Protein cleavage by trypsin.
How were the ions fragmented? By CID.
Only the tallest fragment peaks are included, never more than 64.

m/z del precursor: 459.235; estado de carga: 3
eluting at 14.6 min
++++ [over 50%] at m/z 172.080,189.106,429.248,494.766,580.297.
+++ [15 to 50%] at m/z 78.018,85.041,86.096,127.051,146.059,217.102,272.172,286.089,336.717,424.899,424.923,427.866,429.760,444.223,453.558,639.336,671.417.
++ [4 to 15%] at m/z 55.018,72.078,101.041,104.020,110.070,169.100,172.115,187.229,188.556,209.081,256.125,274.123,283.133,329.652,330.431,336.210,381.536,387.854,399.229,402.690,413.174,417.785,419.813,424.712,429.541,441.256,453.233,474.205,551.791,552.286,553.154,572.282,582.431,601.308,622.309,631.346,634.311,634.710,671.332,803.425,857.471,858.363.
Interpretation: CIGNMGEPASLKR
Certainty: low
Also possible: nothing close
Ion assignments: 580.297 = y11(2+); 189.106 = a2; 494.766 = y9(2+); 429.248 = y8(2+); 217.102 = b2; 86.096 = immonium L/I; 671.417 = y6; 453.558 = p-NH3(3+); 424.899 = y12(3+); 336.210 = y6(2+); 453.233 = p-H2O(3+); 274.123 = b3; 551.791 = y10(2+); 857.471 = y8